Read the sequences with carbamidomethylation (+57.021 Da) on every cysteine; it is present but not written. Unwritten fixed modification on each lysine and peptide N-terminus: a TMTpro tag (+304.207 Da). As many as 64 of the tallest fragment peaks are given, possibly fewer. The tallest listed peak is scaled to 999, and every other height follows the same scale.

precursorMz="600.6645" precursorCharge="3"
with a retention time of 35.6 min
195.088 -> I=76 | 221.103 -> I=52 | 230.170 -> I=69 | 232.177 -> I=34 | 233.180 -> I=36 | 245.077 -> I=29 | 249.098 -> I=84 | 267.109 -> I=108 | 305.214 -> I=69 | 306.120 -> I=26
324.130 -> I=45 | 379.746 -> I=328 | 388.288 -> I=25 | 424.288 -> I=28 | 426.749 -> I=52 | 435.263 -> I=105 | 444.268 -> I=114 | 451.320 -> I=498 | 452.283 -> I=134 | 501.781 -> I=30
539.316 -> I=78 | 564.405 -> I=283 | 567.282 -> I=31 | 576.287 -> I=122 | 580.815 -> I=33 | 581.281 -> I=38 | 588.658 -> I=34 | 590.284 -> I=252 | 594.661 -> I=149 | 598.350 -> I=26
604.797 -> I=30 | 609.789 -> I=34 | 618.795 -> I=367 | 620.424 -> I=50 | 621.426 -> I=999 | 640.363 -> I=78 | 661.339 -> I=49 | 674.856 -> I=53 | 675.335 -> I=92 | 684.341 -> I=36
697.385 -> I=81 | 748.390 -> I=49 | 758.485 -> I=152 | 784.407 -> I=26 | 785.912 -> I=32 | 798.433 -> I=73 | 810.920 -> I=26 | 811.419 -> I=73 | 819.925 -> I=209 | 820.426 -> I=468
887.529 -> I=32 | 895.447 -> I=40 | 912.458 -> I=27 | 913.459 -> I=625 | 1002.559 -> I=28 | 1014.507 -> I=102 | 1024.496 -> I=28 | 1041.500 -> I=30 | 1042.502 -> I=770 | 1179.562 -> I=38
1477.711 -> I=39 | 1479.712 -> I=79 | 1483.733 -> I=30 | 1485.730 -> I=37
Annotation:
y3 621.43
b7 1042.50
b6 913.46
y1 451.32
b9++ 618.80
y4++ 379.75
y2 564.41
b8++ 590.28
y4 758.49
prec-H2O+++ 594.66
b1 452.28
y5++ 444.27
internal EH 267.11
y5-H2O++ 435.26
a7 1014.51
b10++ 675.34
internal EH-H2O 249.10
b4 697.39
b2 539.32
b3 640.36
internal HG 195.09
b5 798.43
whole tag 305.21
y10++ 674.86
internal EHG 324.13
b6-H2O 895.45
b8 1179.56
b8-H2O++ 581.28
b9-H2O++ 609.79
y8++ 580.82
y5 887.53
y6++ 501.78
internal DE 245.08
y6 1002.56
b7-H2O 1024.50
a1 424.29
internal EHG-H2O 306.12
Peptide call: FSTGTDEHGLK - 99%
Mass error: +0.3 ppm | Matched intensity: 78% | Source protein: Methionine--tRNA ligase, mitochondrial (Mars2, Q499X9) | Residues: 81-91 | Protein's organism: Mus musculus | Precursor neutral mass: 1798.972 Da | Order taken from the database: none

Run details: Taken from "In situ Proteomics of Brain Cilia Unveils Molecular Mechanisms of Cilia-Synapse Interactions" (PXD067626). The sample was obtained from Mus musculus. Sample conditions: extract: streptavidin-enriched biotinylated proteins; fraction: fraction 6. Protease used: trypsin. Peptides were fragmented with HCD.